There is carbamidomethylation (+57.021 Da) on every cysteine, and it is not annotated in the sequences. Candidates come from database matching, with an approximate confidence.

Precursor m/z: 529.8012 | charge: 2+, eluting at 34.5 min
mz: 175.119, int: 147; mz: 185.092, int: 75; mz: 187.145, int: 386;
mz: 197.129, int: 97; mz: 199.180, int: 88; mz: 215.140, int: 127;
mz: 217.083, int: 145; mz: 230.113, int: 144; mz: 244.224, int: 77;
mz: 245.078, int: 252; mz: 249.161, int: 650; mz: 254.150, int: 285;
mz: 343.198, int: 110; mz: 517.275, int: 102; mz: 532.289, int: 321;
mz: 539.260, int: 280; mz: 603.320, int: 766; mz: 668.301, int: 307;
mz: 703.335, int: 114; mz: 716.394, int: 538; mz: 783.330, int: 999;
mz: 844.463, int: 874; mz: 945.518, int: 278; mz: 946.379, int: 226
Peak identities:
y_1+ +R 175.119
y_5+ 532.289
y_6+ +A 603.320
y_7+ +I 716.394
y_9+ +GA 844.463
y_10+ +T 945.518
b_2+ +LT 215.140
b_4+ +GA 343.198
b_2-H2O+ 197.129
b_3-H2O+ 254.150
a_2+ 187.145
TGA internal 230.113
Sequence: LTGAIANTAAR (confidence 0.99)
Modified residues: none | Calculated mass: 1057.5880 Da | Precursor error: -0.2 ppm | Bond coverage: 6 of 10 | Stretches of unproven order: G3-A4, N7-A10

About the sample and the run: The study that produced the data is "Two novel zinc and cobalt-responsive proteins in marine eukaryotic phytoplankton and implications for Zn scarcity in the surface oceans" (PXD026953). Recorded for this sample: organism: Thalassiosira pseudonana; strain: CCMP1335; material: whole cells; treatment: cobalt added (no zinc); time: log phase; medium: EDTA-buffered trace metal seawater medium. Proteolysis: trypsin. MS/MS acquired on Q Exactive.